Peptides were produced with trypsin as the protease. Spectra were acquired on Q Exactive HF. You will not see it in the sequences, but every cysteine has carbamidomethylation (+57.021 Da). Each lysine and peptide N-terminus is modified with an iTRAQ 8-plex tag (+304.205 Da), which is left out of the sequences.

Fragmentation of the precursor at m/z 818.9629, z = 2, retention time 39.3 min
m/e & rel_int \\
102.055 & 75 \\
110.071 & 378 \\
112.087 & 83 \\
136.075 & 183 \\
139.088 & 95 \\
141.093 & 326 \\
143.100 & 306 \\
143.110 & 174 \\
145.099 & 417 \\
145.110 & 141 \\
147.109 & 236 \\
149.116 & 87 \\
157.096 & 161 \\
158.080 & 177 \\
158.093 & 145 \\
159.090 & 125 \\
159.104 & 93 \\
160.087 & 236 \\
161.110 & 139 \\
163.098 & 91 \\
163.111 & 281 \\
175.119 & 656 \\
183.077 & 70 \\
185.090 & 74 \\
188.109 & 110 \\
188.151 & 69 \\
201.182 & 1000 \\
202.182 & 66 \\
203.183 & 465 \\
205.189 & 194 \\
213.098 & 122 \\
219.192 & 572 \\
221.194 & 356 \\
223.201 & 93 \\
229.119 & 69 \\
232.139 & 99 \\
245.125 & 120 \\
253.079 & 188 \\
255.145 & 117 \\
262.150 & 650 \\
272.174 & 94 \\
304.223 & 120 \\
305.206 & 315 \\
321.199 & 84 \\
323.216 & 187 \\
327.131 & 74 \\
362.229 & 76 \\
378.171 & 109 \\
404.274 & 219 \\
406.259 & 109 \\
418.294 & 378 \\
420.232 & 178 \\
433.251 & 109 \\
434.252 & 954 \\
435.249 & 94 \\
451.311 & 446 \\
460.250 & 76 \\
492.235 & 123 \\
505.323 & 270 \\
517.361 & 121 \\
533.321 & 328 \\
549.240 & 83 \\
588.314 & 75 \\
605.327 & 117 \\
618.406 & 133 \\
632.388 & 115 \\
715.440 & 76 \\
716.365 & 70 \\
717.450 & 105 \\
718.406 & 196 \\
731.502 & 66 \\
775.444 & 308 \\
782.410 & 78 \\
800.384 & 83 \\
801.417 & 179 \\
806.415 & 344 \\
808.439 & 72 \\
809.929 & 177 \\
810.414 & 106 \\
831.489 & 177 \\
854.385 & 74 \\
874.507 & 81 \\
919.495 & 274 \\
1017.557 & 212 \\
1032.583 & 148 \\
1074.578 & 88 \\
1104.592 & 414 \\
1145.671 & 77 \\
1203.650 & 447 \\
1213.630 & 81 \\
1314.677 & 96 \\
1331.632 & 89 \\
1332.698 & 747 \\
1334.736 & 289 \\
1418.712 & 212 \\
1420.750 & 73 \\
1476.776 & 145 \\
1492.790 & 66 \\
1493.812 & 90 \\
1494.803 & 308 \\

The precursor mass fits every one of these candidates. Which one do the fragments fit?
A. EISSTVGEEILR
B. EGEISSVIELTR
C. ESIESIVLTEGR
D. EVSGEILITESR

The peptide is EVSGEILITESR (D). Matched b and y ions by option: 3 for A, 3 for B, 5 for C and 15 for D.

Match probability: 0.90
Matched peaks:
434.252,b1
175.119,y1
262.150,y2
1203.650,y11
1104.592,y10
806.415,b5
533.321,b2
919.495,b6
505.323,a2
1017.557,y9
718.406,y6
831.489,y7
1032.583,b7
158.093,y1-NH3
492.235,y4
245.125,y2-NH3
605.327,y5
406.259,a1
112.087,imm(R-NH3)
1145.671,b8
102.055,imm(E)